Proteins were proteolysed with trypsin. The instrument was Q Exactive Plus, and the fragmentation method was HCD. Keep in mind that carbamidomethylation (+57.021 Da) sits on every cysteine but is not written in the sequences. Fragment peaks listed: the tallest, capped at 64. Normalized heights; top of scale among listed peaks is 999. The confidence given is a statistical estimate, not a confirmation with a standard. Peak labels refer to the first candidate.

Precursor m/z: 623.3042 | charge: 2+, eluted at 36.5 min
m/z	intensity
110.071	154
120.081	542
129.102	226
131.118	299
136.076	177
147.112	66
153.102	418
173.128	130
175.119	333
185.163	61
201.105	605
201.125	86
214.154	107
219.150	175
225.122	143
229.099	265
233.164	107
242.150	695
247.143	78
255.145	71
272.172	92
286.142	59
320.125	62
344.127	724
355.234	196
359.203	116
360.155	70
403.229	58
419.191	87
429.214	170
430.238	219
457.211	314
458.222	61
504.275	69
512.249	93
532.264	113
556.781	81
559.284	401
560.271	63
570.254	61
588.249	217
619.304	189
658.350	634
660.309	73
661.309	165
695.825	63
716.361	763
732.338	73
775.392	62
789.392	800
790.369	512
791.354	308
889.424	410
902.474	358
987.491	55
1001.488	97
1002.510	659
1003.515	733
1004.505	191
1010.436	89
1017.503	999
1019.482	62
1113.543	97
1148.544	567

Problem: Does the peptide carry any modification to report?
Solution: No modifications to list.

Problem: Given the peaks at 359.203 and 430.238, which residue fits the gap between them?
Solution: The distance between the peaks is 71.035, which fits the residue mass of alanine (A), 71.037.

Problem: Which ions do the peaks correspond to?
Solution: 175.119 y1 +R, 272.172 y2 +P, 359.203 y3 +S, 430.238 y4 +A, 559.284 y5 +E, 658.350 y6 +V, 789.392 y7 +M, 902.474 y8 +L, 1017.503 y9 +D, 1148.544 y10 +M, 229.099 b2 +PM, 344.127 b3 +D, 457.211 b4 +L, 588.249 b5 +M, 255.145 y2-NH3, 201.105 a2, 429.214 a4

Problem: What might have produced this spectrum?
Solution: PMDLMVEASPR
Certainty: 0.99

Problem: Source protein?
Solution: Serine/threonine-protein phosphatase 2A 55 kDa regulatory subunit B alpha isoform (PPP2R2A, P63151), residues 159 to 169; the same sequence is also encoded elsewhere (other genes: 1).

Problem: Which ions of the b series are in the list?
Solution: b2, b3, b4 and b5.

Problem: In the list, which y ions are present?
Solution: y1, y2, y3, y4, y5, y6, y7, y8, y9 and y10.